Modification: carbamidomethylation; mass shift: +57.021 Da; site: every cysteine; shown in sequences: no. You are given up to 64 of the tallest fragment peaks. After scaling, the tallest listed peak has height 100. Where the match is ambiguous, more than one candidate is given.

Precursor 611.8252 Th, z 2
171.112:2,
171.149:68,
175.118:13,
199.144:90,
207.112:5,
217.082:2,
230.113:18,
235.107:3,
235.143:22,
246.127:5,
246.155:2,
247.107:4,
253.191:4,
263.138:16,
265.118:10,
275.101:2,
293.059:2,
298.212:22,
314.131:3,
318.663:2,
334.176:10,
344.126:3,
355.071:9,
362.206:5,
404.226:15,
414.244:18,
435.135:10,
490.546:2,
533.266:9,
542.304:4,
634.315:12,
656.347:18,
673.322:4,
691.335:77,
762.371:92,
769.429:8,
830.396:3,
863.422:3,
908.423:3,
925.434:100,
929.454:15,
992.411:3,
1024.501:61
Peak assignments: y1 +R at 175.118; y2 +A at 246.155; y4 +AS at 404.226; y5 +E at 533.266; y6 +T at 634.315; y7 +G at 691.335; y8 +A at 762.371; y9 +Y at 925.434; y10 +V at 1024.501; b2 +VV at 199.144; b3 +V at 298.212; y7-H2O at 673.322; a2 at 171.149; internal YA-CO at 207.112; internal AGT at 230.113; internal YA at 235.107; internal VY-CO at 235.143; internal VY at 263.138; internal VYA at 334.176; internal VVY at 362.206
Suggested sequence: VVVYAGTEASAR (firm)
Mods: none | Calculated monoisotopic mass: 1221.6354 Da | Error: +0.4 ppm | Cleavages seen: 9 of 11 | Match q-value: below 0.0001 | From protein: Uncharacterized protein (B9G79_00545, A0A1Z3N455) | Residues: 231-242 | Observed mass: 1221.636 Da | Residues the ladder does not order: A9-S10

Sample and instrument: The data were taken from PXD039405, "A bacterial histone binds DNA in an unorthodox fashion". Sample conditions: organism: Bdellovibrio bacteriovorus; material: cells; extract: whole cell extract; method: Q Exactive, HCD, 120 min gradient. The sample was digested using trypsin. Ions fragmented via HCD.